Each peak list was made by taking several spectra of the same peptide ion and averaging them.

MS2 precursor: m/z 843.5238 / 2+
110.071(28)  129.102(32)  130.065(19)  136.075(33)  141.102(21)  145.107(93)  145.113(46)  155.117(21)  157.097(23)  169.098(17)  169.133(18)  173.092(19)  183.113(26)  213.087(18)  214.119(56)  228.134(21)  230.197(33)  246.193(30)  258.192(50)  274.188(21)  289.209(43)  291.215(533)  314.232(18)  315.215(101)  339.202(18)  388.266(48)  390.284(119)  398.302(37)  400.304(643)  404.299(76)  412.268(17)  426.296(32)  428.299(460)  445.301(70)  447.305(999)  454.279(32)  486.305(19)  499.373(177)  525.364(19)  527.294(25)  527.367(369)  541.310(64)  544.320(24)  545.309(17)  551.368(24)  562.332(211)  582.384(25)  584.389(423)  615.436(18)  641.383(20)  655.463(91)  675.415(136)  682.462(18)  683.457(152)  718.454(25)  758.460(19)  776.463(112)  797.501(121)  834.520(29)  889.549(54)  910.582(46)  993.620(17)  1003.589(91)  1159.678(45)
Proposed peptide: (itraq4)-LGLVGVNLTLDGVK(itraq4)
Confidence: 99%
Other contenders: nothing close
Elemental formula: C71[13C]6H136N18[15N]2O21; Share of listed intensity explained: 85%; Order taken from the database: none
Fragment assignments: VG-CO internal 129.102; intact tag 145.107; VG internal 157.097; VN internal 214.119; NL internal 228.134; a1+ 230.197; b1+ 258.192; y1-NH3+ 274.188; y1+ 291.215; b2+ 315.215; y2+ 390.284; a3+ 400.304; b3+ 428.299; y3+ 447.305; a4+ 499.373; b4+ 527.367; y4-H2O+ 544.320; y4-NH3+ 545.309; y4+ 562.332; b5+ 584.389; a6+ 655.463; y5+ 675.415; b6+ 683.457; y6-H2O+ 758.460; y6+ 776.463; b7+ 797.501; precursor-H2O++ 834.520; y7+ 889.549; b8+ 910.582; b9-H2O+ 993.620; y8+ 1003.589; y10+ 1159.678

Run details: Sample source (organism): Plasmodium falciparum. Peptide fragmentation: HCD.